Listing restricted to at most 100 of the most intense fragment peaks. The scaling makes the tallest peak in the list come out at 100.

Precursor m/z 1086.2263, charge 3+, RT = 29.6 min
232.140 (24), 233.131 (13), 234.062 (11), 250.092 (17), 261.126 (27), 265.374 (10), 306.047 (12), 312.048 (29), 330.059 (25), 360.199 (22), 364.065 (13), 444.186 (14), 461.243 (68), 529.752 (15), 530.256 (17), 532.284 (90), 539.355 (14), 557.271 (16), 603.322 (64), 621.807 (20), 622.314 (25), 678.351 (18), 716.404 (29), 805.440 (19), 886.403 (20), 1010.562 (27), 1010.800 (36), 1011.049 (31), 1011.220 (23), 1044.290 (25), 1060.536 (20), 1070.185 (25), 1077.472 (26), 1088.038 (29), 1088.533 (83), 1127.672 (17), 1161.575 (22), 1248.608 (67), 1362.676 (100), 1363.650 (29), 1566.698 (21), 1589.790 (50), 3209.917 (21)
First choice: M[+15.9949]LNSINTNPGALLALQNLNSTNTELAATQGR (high, 90%)
Mods: oxidation on M1; Molecular formula: C135H230N42O49S; Cleavages seen: 12 of 30; Organism: Caulobacter vibrioides; Order not shown by the fragments: M1-L2, N3-Q16, N17-L18, N22-E24, G30-R31
Peak identities: y2 232.140, a2 233.131, b2 261.126, y3 360.199, b4-H2O 444.186, y4 461.243, y5 532.284, b5-H2O 557.271, y6 603.322, y7 716.404, b8-H2O 886.403, y10 1060.536, y11 1161.575, y12 1248.608, y13 1362.676, y15 1589.790

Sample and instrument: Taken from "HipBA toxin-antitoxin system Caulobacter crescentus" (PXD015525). Organism: Caulobacter vibrioides NA1000. The study examines three hipBA toxin-antitoxin modules in Caulobacter crescentus and their role in antibiotic persistence and phosphorylation of aminoacyl-tRNA synthetases. These runs are an initial phosphoproteome of unstressed wild-type NA1000 in exponential growth, analysed as strong cation exchange fractions enriched for phosphopeptides. The sample: strain: NA1000; material: cells; genotype: wild type; time: exponential phase; medium: PYE; extract: SCX fraction, IMAC phosphopeptide enrichment. Protease for the digest: trypsin. Which instrument and fragmentation? Q Exactive and HCD.